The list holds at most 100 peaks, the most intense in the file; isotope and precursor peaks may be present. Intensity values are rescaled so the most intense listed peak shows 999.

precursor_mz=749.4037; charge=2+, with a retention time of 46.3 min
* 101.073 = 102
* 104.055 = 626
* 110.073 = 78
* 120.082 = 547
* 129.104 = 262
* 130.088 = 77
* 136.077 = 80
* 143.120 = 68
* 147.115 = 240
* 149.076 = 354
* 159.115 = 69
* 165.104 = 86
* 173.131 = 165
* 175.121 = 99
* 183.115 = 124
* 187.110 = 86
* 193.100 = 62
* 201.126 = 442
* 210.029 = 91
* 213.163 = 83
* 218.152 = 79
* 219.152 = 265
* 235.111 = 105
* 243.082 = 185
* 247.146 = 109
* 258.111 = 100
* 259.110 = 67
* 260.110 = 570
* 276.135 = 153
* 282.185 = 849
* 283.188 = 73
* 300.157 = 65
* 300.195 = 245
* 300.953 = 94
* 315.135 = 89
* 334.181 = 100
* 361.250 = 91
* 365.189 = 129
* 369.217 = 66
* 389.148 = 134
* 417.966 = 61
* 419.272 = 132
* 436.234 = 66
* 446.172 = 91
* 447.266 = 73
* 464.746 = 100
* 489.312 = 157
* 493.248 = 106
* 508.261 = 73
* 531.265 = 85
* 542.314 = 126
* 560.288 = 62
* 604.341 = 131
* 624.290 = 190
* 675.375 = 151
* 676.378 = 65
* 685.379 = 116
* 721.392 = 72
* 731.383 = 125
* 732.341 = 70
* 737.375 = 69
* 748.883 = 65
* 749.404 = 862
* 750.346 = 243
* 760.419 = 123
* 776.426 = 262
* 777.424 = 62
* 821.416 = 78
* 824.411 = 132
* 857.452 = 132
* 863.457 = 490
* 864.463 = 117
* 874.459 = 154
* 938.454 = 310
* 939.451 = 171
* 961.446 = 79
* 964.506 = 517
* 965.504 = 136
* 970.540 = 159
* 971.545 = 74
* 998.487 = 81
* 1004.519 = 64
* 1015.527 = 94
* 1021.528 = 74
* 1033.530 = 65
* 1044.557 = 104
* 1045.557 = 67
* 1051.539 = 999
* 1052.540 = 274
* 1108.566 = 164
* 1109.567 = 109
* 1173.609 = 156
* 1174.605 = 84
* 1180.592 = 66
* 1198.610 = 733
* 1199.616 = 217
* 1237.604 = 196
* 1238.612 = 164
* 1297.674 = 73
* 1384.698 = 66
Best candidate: LSVFSTSTADQTIK
Confidence in the match: 0.99
Other candidates: n/a
Chemical formula: C65H108N16O24; Calculated monoisotopic mass: 1496.7722 Da; Explained intensity: 55%; Backbone bonds with an ion: 11 of 13; Order taken from the database: L1-S2, T12-I13
Identified fragments: y1+ 147.115; y3+ 361.250; y4+ 489.312; y5+ 604.341; y6+ 675.375; y7+ 776.426; y8+ 863.457; y9+ 964.506; y10+ 1051.539; y11+ 1198.610; y12+ 1297.674; b2+ 201.126; b3+ 300.195; b4+ 447.266; y1-H2O+ 129.104; y1-NH3+ 130.088; y10-H2O+ 1033.530; y11-H2O+ 1180.592; b2-H2O+ 183.115; b3-H2O+ 282.185; a2+ 173.131; a4+ 419.272; precursor++ 749.404; internal-SV-CO 159.115; internal-SV 187.110; internal-VF-CO 219.152; internal-FS 235.111; internal-VF 247.146; internal-ADQ 315.135; internal-SVF 334.181; Q immonium 101.073; F immonium 120.082; b3-H2O+ isotope 283.188; y6+ isotope 676.378; y7+ isotope 777.424; y8+ isotope 864.463; y9+ isotope 965.504; y10+ isotope 1052.540; y11+ isotope 1199.616
Likely also present: MQEGINSLMQM(+15.99)AK (2+, m/z 748.86): y2+ 218.152; b2+ 260.110; y3+ 365.189; y4+ 493.248; y5+ 624.290; y6+ 737.375; y7+ 824.411; y8+ 938.454; y10+ 1108.566; y11+ 1237.604

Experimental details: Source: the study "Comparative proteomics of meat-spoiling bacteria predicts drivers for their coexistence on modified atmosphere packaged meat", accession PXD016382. Sample conditions: material: bacterial cells; medium: meat simulation medium; time: exponential growth phase. Proteins were proteolysed with trypsin. Which instrument and fragmentation? Q Exactive HF-X and HCD.